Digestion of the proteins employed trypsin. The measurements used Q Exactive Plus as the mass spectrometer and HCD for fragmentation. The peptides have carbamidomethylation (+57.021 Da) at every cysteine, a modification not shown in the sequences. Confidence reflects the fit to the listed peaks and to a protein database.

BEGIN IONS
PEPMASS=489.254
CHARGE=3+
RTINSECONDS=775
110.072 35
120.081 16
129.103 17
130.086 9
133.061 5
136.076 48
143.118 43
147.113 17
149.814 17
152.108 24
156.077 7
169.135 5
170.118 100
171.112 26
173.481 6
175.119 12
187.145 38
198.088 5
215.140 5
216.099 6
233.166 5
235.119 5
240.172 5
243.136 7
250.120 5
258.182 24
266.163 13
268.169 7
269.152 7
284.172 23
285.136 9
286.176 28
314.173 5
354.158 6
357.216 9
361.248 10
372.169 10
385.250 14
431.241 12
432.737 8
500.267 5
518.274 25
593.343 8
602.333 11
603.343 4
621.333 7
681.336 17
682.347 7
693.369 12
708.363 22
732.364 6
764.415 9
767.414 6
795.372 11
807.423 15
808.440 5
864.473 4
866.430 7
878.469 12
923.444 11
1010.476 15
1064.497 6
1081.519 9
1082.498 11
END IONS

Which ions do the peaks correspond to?
imm. H 110.072; imm. F 120.081; y1-H2O+ 129.103; y1-NH3+ 130.086; imm. Y 136.076; a2+ 143.118; y1+ 147.113; b2+ 171.112; int(ASG-H2O) 198.088; int(ASG) 216.099; y2-H2O+ 266.163; y2+ 284.172; int(SFH-H2O) 354.158; int(AK(hib)A) 357.216; int(SFH) 372.169; b3+ 385.250; y3+ 431.241; y4-H2O+ 500.267; y4+ 518.274; y5+ 681.336; b8-H2O+ 767.414; y6+ 795.372; y7+ 866.430; y8+ 923.444; y9+ 1010.476; y10-NH3+ 1064.497; y10+ 1081.519

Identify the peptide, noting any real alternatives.
VAK(hib)ASGANYSFHK
Certainty: fairly high

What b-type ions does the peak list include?
b2 and b3.

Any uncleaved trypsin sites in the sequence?
No missed cleavages.